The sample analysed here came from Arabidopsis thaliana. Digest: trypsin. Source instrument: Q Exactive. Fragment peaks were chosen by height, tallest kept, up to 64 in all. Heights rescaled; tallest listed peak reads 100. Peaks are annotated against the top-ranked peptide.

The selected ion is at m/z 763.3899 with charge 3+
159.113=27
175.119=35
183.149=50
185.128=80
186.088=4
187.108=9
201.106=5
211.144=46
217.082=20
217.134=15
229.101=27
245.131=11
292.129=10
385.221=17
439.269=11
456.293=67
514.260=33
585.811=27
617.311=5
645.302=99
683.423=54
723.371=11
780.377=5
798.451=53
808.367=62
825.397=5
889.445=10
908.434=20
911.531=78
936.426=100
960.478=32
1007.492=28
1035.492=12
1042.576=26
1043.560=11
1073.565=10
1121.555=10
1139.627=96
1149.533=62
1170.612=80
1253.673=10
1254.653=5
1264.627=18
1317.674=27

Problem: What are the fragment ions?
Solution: 175.119 is y1; 183.149 is LP-CO internal; 185.128 is AI internal; 201.106 is PM-CO internal; 211.144 is LP internal; 229.101 is PM internal; 245.131 is ML internal; 292.129 is YQ internal; 385.221 is b3; 439.269 is y4-NH3; 456.293 is y4; 514.260 is b4; 617.311 is a5; 645.302 is b5; 683.423 is y6; 780.377 is a6; 798.451 is y7; 808.367 is b6; 908.434 is b15-NH3 2+; 911.531 is y8; 936.426 is b7; 1035.492 is b8; 1042.576 is y9; 1139.627 is y10; 1149.533 is b9; 1253.673 is y11

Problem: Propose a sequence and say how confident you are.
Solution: RIDEMYQVNPMLDNLPAIR (prob. 99%)

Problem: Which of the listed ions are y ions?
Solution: y1, y4, y6, y7, y8, y9, y10 and y11.

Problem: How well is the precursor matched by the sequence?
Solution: From the calculated m/z, 763.3890, an error of +1.1 ppm follows.

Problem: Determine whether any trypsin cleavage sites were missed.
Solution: 1 altogether: after R1.

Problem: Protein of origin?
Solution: Transmembrane 9 superfamily member 11 (TMN11, Q9FYQ8), residues 121 to 139 (other genes whose proteins hold it: 2).